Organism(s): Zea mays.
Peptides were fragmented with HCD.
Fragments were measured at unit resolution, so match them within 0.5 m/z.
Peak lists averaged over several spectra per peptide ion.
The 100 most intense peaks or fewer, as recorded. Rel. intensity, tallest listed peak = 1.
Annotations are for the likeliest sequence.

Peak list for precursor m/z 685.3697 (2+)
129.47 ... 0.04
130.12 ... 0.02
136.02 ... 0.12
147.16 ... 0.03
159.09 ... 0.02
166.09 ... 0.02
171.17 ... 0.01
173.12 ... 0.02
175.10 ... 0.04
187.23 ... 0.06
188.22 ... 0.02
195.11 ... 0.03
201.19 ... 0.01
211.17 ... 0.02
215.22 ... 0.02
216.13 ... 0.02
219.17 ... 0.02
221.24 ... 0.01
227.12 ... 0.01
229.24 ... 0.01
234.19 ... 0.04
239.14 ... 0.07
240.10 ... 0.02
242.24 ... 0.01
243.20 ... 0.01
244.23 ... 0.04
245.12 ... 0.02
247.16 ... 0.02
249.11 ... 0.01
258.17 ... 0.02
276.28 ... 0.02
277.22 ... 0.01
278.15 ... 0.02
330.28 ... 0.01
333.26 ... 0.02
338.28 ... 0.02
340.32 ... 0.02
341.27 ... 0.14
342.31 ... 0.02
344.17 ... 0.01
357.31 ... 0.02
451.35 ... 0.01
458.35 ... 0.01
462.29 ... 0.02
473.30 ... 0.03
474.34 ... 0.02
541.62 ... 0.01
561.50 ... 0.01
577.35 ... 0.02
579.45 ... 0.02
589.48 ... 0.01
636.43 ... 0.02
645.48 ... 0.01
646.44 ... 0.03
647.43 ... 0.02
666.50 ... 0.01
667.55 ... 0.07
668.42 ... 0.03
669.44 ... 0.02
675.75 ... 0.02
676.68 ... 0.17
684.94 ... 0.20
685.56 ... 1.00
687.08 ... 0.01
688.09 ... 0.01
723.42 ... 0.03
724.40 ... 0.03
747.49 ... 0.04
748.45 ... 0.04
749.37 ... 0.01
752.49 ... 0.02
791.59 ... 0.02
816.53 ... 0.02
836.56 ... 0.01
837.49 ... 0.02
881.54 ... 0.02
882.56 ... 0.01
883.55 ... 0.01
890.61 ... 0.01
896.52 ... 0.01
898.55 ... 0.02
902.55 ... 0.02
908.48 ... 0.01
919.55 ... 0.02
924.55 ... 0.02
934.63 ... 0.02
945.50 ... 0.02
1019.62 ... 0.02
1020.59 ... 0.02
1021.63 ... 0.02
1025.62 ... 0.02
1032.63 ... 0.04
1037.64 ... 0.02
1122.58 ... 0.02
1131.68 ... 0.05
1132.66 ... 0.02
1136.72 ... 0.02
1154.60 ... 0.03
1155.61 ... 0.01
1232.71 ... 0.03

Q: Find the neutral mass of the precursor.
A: 1368.725 Da; that is (m/z − 1.00728) times 2.

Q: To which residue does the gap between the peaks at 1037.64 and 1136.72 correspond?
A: A gap of 99.08 fits valine (V), residue mass 99.07.

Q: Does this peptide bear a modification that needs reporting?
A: None to report.

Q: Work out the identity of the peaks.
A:
y1-NH3: 130.12
y1: 147.16
a2: 211.17
y2-H2O: 216.13
b2-H2O: 221.24
y2: 234.19
b2: 239.14
y3: 333.26
b3: 338.28
b4: 451.35
y4: 462.29
y5: 577.35
b5: 579.45
parent-H2O++: 676.68
y7: 791.59
b8-H2O: 890.61
b8: 908.48
y8: 919.55
b9-H2O: 1019.62
y9: 1032.63
b9: 1037.64
y10: 1131.68
y10 13C: 1132.66
b10: 1136.72
y11: 1232.71

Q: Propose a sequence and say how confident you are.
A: HTVLQTIDEVSK
Reliability: 99%

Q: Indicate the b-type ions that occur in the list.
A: b2, b3, b4, b5, b8, b9 and b10.

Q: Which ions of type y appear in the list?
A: y1, y2, y3, y4, y5, y7, y8, y9, y10 and y11.

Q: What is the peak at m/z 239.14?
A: The peak at m/z 239.14 is assigned to b2, which represents the first 2 residues (HT), charge 1+.